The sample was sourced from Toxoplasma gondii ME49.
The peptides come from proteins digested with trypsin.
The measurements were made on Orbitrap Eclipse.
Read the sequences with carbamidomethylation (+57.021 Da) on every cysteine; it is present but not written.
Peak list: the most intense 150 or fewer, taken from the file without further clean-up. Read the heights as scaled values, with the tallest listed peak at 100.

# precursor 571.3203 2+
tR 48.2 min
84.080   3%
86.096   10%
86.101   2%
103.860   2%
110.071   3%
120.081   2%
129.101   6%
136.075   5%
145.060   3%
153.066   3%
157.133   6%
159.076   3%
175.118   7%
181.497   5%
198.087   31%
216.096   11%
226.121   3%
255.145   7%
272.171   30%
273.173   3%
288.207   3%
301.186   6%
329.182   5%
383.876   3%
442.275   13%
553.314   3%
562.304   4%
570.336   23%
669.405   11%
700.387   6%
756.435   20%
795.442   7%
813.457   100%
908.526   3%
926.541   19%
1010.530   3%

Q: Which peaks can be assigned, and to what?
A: 175.118 is y1 | 272.171 is y2 | 442.275 is y4 | 669.405 is y6 | 756.435 is y7 | 813.457 is y8 | 926.541 is y9 | 145.060 is b2 | 216.096 is b3 | 329.182 is b4 | 255.145 is y2-NH3 | 553.314 is y5-NH3 | 795.442 is y8-H2O | 908.526 is y9-H2O | 198.087 is b3-H2O | 301.186 is a4 | 159.076 is SA internal | 86.096 is immonium L/I | 273.173 is y2 13C

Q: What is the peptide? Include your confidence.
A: GSALGSVQGLPR
Match probability: 0.99
Next best: none